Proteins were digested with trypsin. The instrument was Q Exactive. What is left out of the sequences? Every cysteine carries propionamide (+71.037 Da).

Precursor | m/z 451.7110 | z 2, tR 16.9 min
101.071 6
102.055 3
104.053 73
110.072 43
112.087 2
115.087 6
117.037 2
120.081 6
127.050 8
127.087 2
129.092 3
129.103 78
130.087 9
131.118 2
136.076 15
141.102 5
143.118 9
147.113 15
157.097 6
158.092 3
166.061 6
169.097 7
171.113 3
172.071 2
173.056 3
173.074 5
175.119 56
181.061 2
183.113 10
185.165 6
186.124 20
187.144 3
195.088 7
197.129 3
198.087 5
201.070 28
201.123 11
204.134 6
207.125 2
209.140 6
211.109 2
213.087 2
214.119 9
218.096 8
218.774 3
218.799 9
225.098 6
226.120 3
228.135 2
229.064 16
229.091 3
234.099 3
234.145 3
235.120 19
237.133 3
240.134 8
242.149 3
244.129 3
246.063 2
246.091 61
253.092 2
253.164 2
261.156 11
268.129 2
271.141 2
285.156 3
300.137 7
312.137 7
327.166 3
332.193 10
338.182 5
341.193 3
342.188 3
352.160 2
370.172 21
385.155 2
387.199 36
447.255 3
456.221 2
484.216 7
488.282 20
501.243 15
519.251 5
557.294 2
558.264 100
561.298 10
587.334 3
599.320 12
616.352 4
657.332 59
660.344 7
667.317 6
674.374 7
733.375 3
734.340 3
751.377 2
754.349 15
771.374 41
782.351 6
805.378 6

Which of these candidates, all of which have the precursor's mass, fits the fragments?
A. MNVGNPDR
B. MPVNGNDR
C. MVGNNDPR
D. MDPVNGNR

Answer: A

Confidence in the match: 99%
Ions assigned:
104.053: imm(M)
112.087: imm(R-NH3)
129.103: internal VG-CO
157.097: internal VG
158.092: y1-NH3
172.071: internal GN
175.119: y1
186.124: internal NV-CO
213.087: internal PD
214.119: internal NV
218.096: a2
229.064: b2-NH3
246.091: b2
271.141: internal NVG
370.172: y3-NH3
385.155: b4-NH3
387.199: y3
484.216: y4-NH3
501.243: y4
558.264: y5
657.332: y6
754.349: y7-NH3
771.374: y7